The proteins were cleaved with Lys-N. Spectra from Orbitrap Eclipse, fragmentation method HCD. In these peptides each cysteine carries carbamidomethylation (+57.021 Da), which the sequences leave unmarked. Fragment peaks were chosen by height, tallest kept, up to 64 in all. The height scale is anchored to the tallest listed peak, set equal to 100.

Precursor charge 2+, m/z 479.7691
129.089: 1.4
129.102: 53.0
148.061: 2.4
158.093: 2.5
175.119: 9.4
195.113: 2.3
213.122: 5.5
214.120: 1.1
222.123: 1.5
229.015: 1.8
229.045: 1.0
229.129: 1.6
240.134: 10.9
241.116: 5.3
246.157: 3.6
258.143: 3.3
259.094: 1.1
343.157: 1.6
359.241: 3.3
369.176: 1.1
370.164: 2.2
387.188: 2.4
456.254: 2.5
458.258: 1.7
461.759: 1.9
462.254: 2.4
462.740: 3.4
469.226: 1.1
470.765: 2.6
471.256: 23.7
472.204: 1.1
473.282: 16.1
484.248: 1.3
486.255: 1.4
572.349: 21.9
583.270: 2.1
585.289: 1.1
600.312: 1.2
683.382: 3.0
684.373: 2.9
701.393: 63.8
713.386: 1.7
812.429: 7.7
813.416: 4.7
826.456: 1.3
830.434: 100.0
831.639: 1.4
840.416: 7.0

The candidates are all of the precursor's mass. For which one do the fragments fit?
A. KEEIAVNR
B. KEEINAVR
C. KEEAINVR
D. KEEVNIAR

Answer: D
Per candidate, the matched b and y ions number 6 for A, 6 for B, 6 for C and 11 for D.

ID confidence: 99%
Fragment annotation:
- 830.43: y7
- 701.39: y6
- 471.26: precursor-NH3++
- 572.35: y5
- 473.28: y4
- 240.13: b2-H2O
- 175.12: y1
- 812.43: y7-H2O
- 241.12: b2-NH3
- 813.42: y7-NH3
- 246.16: y2
- 258.14: b2
- 359.24: y3
- 683.38: y6-H2O
- 684.37: y6-NH3
- 470.77: precursor-H2O++
- 158.09: y1-NH3
- 456.25: y4-NH3
- 387.19: b3
- 370.16: b3-NH3
- 583.27: b5-NH3
- 458.26: a4
- 713.39: b6
- 229.13: y2-NH3
- 486.26: b4
- 214.12: int. VN
- 369.18: b3-H2O
- 259.09: int. EE
- 472.20: int. EEVN
- 469.23: b4-NH3